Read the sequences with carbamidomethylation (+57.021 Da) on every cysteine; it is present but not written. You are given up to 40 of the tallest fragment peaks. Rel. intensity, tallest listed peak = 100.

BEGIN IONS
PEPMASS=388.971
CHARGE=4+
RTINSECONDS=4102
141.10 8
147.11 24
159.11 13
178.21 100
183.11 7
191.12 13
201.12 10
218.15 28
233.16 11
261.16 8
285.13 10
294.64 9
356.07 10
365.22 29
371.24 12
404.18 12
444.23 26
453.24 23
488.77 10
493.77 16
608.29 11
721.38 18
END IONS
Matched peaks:
147.11 y1
183.11 y3(2+)
201.12 b2
218.15 y2
285.13 internal-HF
365.22 y3
444.23 b8-H2O(2+)
453.24 b8(2+)
493.77 b9-H2O(2+)
721.38 b6
Ranked matches:
* LSVHFHPSVALFAK	90%
PTMs: none; Bonds covered: 6 of 13; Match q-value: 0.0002; Source protein: CCAAT/enhancer-binding protein zeta (CEBPZ, Q03701); Protein positions: 719-732; Protein's organism: Homo sapiens

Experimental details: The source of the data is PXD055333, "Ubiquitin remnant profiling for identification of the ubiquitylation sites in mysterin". Organism(s): Homo sapiens. The study maps ubiquitylation sites in the ubiquitin ligase mysterin by ubiquitin remnant (K-ε-GG) profiling. HEK293T cells transiently expressed FLAG-tagged wild-type mysterin or its RING finger, RZ finger, ATPase, or combined mutants, or an empty mock control, each in duplicate. Conditions of this sample: strain: HEK293T; material: cells; genotype: mysterin RING finger and ATPase mutant (H4014N/K2426A/K2775A) overexpression; extract: K-ε-GG ubiquitin remnant peptide enrichment. The protein sample was treated with trypsin for digestion. MS/MS on Orbitrap Fusion Lumos, fragmentation by HCD.